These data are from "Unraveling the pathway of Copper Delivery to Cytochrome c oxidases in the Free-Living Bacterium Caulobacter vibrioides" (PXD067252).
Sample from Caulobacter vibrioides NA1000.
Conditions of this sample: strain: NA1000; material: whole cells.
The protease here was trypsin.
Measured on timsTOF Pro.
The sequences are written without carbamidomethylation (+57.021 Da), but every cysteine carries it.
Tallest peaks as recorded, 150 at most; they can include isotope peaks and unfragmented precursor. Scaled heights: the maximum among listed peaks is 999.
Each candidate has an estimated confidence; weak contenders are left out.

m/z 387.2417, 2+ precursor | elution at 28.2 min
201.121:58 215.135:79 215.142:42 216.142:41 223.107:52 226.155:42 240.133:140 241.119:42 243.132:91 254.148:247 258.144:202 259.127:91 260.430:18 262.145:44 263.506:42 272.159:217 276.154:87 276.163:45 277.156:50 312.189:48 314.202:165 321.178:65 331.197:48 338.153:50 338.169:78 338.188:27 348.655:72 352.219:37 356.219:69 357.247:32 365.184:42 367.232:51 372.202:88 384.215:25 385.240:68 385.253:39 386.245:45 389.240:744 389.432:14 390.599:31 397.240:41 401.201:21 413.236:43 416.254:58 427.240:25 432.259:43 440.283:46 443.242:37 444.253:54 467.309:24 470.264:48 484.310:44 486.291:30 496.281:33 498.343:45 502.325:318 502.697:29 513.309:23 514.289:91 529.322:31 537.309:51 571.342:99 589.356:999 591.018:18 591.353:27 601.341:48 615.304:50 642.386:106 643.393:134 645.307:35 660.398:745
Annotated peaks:
243.13 → LE internal
254.15 → b3-H2O
258.14 → y2-H2O
259.13 → y2-NH3
272.16 → b3
276.15 → y2
356.22 → LLE internal
357.25 → a4
367.23 → b4-H2O
385.24 → b4
389.24 → y3
484.31 → y4-H2O
502.33 → y4
571.34 → y5-H2O
589.36 → y5
642.39 → y6-H2O
660.40 → y6
Interpretation: LASLLEK
Match confidence: confident
Modifications: none
Chemical formula: C35H64N8O11
Intensity explained: 61%
Cleavages seen: 5 of 6
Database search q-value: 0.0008
Protein: phosphoserine transaminase (CCNA_03323, A0A0H3CCZ2)
Location: 339-345
Order not fixed by the main ion series: E6-K7